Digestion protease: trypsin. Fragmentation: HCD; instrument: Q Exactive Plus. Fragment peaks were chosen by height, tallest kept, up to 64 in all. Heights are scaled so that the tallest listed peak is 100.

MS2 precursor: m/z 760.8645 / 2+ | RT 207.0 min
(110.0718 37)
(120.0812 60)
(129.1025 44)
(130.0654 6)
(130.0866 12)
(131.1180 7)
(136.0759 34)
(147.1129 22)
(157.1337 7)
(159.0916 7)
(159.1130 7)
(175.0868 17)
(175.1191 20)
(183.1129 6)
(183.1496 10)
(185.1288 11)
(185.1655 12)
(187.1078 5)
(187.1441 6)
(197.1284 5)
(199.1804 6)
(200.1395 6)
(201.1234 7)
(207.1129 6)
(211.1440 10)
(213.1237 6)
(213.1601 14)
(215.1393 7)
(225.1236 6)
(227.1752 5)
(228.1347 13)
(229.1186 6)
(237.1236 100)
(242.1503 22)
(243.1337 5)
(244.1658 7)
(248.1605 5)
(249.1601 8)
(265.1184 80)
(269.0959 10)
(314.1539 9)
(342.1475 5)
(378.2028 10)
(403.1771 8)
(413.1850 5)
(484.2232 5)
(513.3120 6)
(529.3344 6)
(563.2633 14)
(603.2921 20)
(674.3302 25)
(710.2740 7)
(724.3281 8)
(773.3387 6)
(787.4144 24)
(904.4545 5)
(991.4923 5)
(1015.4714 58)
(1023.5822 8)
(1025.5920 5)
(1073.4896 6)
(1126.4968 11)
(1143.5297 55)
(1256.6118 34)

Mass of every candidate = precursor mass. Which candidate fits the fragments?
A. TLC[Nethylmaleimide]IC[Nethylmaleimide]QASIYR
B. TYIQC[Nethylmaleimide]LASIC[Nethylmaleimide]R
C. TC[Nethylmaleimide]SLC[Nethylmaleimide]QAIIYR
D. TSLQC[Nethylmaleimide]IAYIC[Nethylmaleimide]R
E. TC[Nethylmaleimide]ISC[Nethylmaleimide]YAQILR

B.

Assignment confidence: firm
Explained peaks: 136.0759 Y immonium, 157.1337 internal-LA-CO, 175.1191 y1, 183.1129 internal-SI-H2O, 185.1288 internal-LA, 201.1234 internal-SI, 237.1236 a2, 242.1503 internal-IQ, 265.1184 b2, 314.1539 internal-C[Nethylmaleimide]L-CO, 342.1475 internal-C[Nethylmaleimide]L, 378.2028 b3, 403.1771 y2, 413.1850 internal-C[Nethylmaleimide]LA, 563.2633 y8-H2O²⁺, 603.2921 y4, 674.3302 y5, 787.4144 y6, 1015.4714 y7, 1126.4968 y8-NH3, 1143.5297 y8, 1256.6118 y9